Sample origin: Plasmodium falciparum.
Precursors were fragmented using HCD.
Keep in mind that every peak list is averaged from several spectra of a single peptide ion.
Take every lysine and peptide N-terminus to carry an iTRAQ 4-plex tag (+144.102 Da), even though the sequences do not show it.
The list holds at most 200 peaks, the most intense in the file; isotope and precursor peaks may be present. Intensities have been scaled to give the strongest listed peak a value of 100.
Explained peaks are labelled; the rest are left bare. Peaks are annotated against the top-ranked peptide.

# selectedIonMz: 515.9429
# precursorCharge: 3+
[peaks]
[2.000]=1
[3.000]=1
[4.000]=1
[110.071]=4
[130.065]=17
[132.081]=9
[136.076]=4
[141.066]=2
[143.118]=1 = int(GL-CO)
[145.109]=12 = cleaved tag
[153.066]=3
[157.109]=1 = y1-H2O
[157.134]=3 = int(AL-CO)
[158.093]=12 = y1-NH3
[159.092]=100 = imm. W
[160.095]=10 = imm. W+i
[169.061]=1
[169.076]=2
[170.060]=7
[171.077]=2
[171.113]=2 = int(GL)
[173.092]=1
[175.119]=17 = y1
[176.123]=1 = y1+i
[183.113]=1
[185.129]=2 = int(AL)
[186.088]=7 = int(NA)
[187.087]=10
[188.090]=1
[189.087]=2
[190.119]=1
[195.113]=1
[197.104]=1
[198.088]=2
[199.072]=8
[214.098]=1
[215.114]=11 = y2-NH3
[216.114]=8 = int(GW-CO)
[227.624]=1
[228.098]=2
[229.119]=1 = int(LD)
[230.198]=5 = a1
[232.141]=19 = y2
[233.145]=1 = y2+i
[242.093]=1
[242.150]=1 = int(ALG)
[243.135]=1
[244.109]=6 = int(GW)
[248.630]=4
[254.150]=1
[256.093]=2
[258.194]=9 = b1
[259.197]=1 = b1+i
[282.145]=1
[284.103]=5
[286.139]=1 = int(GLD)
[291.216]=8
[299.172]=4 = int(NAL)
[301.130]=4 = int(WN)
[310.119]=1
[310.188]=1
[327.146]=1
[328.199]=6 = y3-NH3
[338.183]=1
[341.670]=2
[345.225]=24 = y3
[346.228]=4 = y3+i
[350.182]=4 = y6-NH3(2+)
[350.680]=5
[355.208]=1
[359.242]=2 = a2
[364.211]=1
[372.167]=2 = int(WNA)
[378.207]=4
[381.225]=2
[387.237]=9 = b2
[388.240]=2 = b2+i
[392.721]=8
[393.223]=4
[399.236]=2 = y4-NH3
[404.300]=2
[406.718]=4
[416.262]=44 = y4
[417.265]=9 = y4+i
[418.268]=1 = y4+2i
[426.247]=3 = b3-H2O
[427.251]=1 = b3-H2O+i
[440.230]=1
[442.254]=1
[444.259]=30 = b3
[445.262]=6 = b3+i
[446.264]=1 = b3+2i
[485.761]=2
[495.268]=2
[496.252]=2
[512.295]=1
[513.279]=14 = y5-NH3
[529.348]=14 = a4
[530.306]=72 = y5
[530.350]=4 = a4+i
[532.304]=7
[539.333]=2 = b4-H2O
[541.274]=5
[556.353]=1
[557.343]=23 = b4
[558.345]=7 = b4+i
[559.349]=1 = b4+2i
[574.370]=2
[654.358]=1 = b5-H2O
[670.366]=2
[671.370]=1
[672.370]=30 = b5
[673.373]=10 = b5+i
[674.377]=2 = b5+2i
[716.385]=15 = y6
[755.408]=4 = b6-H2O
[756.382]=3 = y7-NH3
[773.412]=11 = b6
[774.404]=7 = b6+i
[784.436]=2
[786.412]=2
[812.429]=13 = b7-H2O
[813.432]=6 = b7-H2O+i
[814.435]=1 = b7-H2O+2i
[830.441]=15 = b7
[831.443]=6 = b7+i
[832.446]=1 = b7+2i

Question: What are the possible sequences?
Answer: LEGLDTGWNALGR - 99%

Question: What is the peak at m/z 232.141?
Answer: The peak at m/z 232.141 is the ion y2, which here means the last 2 residues (GR), charge 1+.

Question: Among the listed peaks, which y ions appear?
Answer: y1, y2, y3, y4, y5 and y6.